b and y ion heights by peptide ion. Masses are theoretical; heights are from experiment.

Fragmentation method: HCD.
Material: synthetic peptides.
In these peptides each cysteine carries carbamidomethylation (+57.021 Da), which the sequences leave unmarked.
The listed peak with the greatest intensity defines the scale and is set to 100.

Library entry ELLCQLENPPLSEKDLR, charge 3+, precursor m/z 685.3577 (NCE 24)
175.119 <3> (y(1))
243.134 <45> (b(2))
288.203 <46> (y(2))
356.218 <12> (b(3))
374.203 <6> (y(6)^2+)
403.230 <1> (y(3))
479.272 <6> (y(8)^2+)
516.249 <5> (b(4))
527.798 <98> (y(9)^2+)
531.325 <2> (y(4))
584.820 <35> (y(10)^2+)
644.307 <7> (b(5))
649.341 <54> (y(11)^2+)
660.367 <2> (y(5))
705.883 <69> (y(12)^2+)
747.400 <6> (y(6))
757.391 <5> (b(6))
769.912 <72> (y(13)^2+)
849.928 <100> (y(14)^2+)
860.484 <2> (y(7))
883.935 <3> (b(15)^2+)
886.434 <3> (b(7))
906.470 <48> (y(15)^2+)
957.536 <10> (y(8))
1000.477 <5> (b(8))
1054.589 <17> (y(9))
1168.632 <5> (y(10))
1297.675 <3> (y(11))

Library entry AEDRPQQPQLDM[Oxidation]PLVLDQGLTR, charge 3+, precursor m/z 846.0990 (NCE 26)
175.119 <4> (y(1))
201.087 <3> (b(2))
276.167 <5> (y(2))
389.251 <1> (y(3))
413.196 <8> (b(7)^2+)
446.272 <10> (y(4))
461.723 <4> (b(8)^2+)
472.215 <13> (b(4))
525.752 <19> (b(9)^2+)
556.327 <44> (y(10)^2+)
574.331 <33> (y(5))
582.294 <13> (b(10)^2+)
629.845 <10> (y(11)^2+)
639.807 <27> (b(11)^2+)
689.358 <40> (y(6))
697.326 <15> (b(6))
713.325 <43> (b(12)^2+)
761.851 <8> (b(13)^2+)
802.442 <84> (y(7))
818.393 <18> (b(14)^2+)
825.385 <80> (b(7))
856.456 <30> (y(15)^2+)
867.928 <9> (b(15)^2+)
901.510 <66> (y(8))
922.438 <2> (b(8))
924.470 <3> (b(16)^2+)
1014.594 <17> (y(9))
1033.041 <2> (y(18)^2+)
1050.496 <22> (b(9))
1111.647 <100> (y(10))
1163.580 <14> (b(10))
1258.682 <10> (y(11))
1278.607 <24> (b(11))
1373.709 <12> (y(12))
1425.643 <26> (b(12))
1486.793 <3> (y(13))

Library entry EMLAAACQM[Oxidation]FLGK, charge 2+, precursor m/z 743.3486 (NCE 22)
147.113 <8> (y(1))
204.134 <59> (y(2))
261.090 <37> (b(2))
317.218 <12> (y(3))
374.174 <32> (b(3))
445.212 <25> (b(4))
464.287 <12> (y(4))
485.728 <2> (y(8)^2+)
516.249 <29> (b(5))
521.246 <10> (y(9)^2+)
556.765 <17> (y(10)^2+)
587.286 <22> (b(6))
611.322 <10> (y(5))
613.307 <50> (y(11)^2+)
678.827 <5> (y(12)^2+)
739.381 <19> (y(6))
747.316 <3> (b(7))
899.411 <61> (y(7))
970.448 <100> (y(8))
1022.410 <7> (b(9))
1041.486 <88> (y(9))
1112.523 <59> (y(10))
1169.479 <8> (b(10))
1225.607 <12> (y(11))
1282.563 <23> (b(11))
1339.584 <6> (b(12))

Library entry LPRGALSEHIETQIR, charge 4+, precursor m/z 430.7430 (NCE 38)
175.119 <35> (y(1))
288.203 <8> (y(2))
416.262 <5> (y(3))
448.751 <12> (y(7)^2+)
481.264 <6> (b(9)^2+)
495.304 <18> (b(5))
517.309 <41> (y(4))
536.294 <3> (y(14)^3+)
556.788 <3> (y(9)^2+)
602.328 <3> (b(11)^2+)
646.352 <100> (y(5))
759.436 <68> (y(6))
824.462 <6> (b(8))
896.495 <11> (y(7))

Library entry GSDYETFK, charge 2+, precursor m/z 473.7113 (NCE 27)
145.061 <26> (b(2))
147.113 <13> (y(1))
260.088 <5> (b(3))
294.181 <12> (y(2))
344.171 <5> (y(5)^2+)
395.229 <21> (y(3))
401.685 <4> (y(6)^2+)
445.201 <5> (y(7)^2+)
524.271 <30> (y(4))
687.335 <59> (y(5))
802.362 <100> (y(6))

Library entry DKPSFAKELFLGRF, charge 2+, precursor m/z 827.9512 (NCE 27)
244.129 <4> (b(2))
379.209 <5> (y(3))
492.293 <4> (y(4))
575.282 <3> (b(5))
614.348 <2> (y(10)^2+)
639.361 <4> (y(5))
646.320 <3> (b(6))
706.390 <100> (y(12)^2+)
745.412 <4> (b(13)^2+)
752.445 <5> (y(6))
770.438 <33> (y(13)^2+)
774.414 <2> (b(7))
881.488 <9> (y(7))
1009.583 <10> (y(8))
1080.620 <7> (y(9))
1227.688 <5> (y(10))
1276.694 <2> (b(11))
1314.720 <6> (y(11))
1411.773 <10> (y(12))

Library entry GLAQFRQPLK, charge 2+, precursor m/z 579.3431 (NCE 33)
147.113 <70> (y(1))
171.113 <100> (b(2))
242.150 <30> (b(3))
260.197 <13> (y(2))
337.193 <3> (b(6)^2+)
357.250 <51> (y(3))
370.208 <9> (b(4))
394.742 <4> (y(6)^2+)
401.222 <30> (b(7)^2+)
449.748 <28> (b(8)^2+)
458.772 <24> (y(7)^2+)
485.308 <5> (y(4))
494.290 <92> (y(8)^2+)
506.290 <3> (b(9)^2+)
517.277 <2> (b(5))
550.832 <19> (y(9)^2+)
641.409 <33> (y(5))
673.378 <38> (b(6))
788.478 <76> (y(6))
801.437 <83> (b(7))
916.536 <54> (y(7))
987.573 <71> (y(8))
1011.573 <40> (b(9))

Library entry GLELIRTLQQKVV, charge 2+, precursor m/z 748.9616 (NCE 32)
118.086 <4> (y(1))
171.113 <16> (b(2))
217.155 <7> (y(2))
300.155 <20> (b(3))
345.250 <11> (y(3))
413.239 <12> (b(4))
473.308 <2> (y(4))
512.811 <4> (b(9)^2+)
526.324 <2> (b(5))
576.840 <4> (b(10)^2+)
599.388 <2> (y(10)^2+)
640.888 <5> (b(11)^2+)
663.909 <2> (y(11)^2+)
682.425 <12> (b(6))
690.422 <100> (b(12)^2+)
783.472 <4> (b(7))
896.556 <22> (b(8))
971.600 <4> (y(8))
1024.615 <42> (b(9))
1084.684 <4> (y(9))
1152.674 <47> (b(10))
1280.769 <12> (b(11))
1326.810 <2> (y(11))

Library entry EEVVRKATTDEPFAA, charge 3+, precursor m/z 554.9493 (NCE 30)
161.092 <93> (y(2))
259.092 <24> (b(2))
358.161 <20> (b(3))
457.229 <5> (b(4))
565.296 <42> (b(10)^2+)
613.330 <11> (b(5))
629.817 <100> (b(11)^2+)
678.344 <78> (b(12)^2+)
751.878 <92> (b(13)^2+)
787.396 <21> (b(14)^2+)
1129.585 <6> (b(10))
1258.627 <11> (b(11))